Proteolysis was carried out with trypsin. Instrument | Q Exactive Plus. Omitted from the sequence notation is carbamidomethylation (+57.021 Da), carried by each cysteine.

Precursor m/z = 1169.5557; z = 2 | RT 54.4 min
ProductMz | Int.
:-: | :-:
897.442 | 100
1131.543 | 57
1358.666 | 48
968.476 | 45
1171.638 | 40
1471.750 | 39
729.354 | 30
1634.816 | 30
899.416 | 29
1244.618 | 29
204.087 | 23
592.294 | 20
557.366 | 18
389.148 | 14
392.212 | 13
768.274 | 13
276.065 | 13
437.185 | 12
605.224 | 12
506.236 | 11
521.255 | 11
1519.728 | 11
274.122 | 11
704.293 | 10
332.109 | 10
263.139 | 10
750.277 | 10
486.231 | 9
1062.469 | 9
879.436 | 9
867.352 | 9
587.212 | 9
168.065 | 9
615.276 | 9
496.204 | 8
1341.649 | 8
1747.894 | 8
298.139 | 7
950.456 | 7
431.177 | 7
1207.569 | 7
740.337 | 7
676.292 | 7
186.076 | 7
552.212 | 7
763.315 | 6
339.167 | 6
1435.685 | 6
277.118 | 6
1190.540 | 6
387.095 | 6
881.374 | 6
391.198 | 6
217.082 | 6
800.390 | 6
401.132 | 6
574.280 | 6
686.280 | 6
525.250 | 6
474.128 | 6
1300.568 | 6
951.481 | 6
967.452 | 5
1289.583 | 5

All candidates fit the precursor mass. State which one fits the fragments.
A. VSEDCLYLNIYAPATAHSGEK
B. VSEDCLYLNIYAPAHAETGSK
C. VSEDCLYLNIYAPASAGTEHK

It's B: VSEDCLYLNIYAPAHAETGSK. Matched b and y ions stand at 14 for A, 17 for B and 14 for C.

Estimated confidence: firm, 99%
Labelled peaks: 897.442: y9, 1131.543: y11, 1358.666: y13, 968.476: y10, 1471.750: y14, 729.354: y7, 1634.816: y15, 1244.618: y12, 592.294: y6, 389.148: DCL internal, 392.212: y4, 276.065: DC internal, 437.185: CLY internal, 506.236: PAHAE internal, 521.255: y5, 274.122: CL internal, 704.293: b6, 332.109: SED internal, 879.436: y9-H2O, 867.352: b7, 1341.649: y13-NH3, 1747.894: y16, 298.139: b3-H2O, 950.456: y10-H2O, 431.177: b4, 1207.569: b10, 676.292: a6, 552.212: DCLY internal, 1190.540: b10-NH3, 391.198: YLN internal, 217.082: SE internal, 800.390: y8, 574.280: y6-H2O, 686.280: b6-H2O